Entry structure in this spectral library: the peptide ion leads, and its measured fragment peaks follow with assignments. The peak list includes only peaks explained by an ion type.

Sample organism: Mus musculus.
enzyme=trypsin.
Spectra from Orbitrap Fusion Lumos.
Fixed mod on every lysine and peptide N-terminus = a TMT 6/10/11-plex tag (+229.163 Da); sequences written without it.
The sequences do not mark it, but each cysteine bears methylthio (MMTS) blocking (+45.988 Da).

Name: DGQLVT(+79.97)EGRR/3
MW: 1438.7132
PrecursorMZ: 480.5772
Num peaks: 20
112.087 16 Imm-R-NH3
175.119 70 y1
194.624 76 y3(2+)
230.170 69 tag ion
259.145 36 y4(2+)
300.664 23 y5-H3PO4(2+)
345.197 21 b1
371.214 14 y3-NH3
388.241 16 y3
402.218 26 b2
447.919 999 p-H3PO4(3+)
500.258 15 y4-NH3
502.282 31 a3
530.277 207 b3
600.321 61 y5-H3PO4
615.366 37 a4
643.361 118 b4
699.390 23 y6-H3PO4
825.465 22 b6-H3PO4
954.511 15 b7-H3PO4
Confidence in the match: confident, 99%

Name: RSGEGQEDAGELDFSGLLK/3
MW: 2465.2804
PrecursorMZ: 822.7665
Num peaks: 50
120.080 177 Imm-F
187.071 56 int(GE)
230.170 293 tag ion
235.107 67 int(FS)
330.187 72 b4(2+)
376.275 672 y1
386.271 48 b1
422.727 57 b6(2+)
487.249 110 b7(2+)
489.359 638 y2
544.762 992 b8(2+)
580.280 134 b9(2+)
602.443 183 y3
608.791 254 b10(2+)
642.341 88 b4-NH3
659.367 73 b4
659.465 580 y4
673.312 657 b11(2+)
729.855 132 b12(2+)
746.497 645 y5
778.361 67 b13-H2O(2+)
778.862 97 b13-H2O(2+) M+1
787.367 999 b13(2+)
817.098 104 p-NH3(3+)
827.421 44 b6-NH3
844.446 51 b6
860.902 96 b14(2+)
861.403 155 b14(2+) M+1
893.565 399 y6
895.412 49 b15-H2O(2+)
895.914 65 b15-H2O(2+) M+1
904.417 85 b15(2+)
904.919 127 b15(2+) M+1
923.923 50 b16-H2O(2+)
924.424 68 b16-H2O(2+) M+1
932.928 147 b16(2+)
973.491 54 b7
989.469 49 b17(2+)
989.972 81 b17(2+) M+1
1008.591 353 y7
1071.489 63 b8-NH3
1088.516 250 b8
1121.676 119 y8
1159.553 56 b9
1216.572 66 b10
1317.622 105 a11
1345.616 181 b11
1378.776 74 y11
1573.727 105 b13
1574.729 112 b13 M+1
Confidence in the match: confident, 99%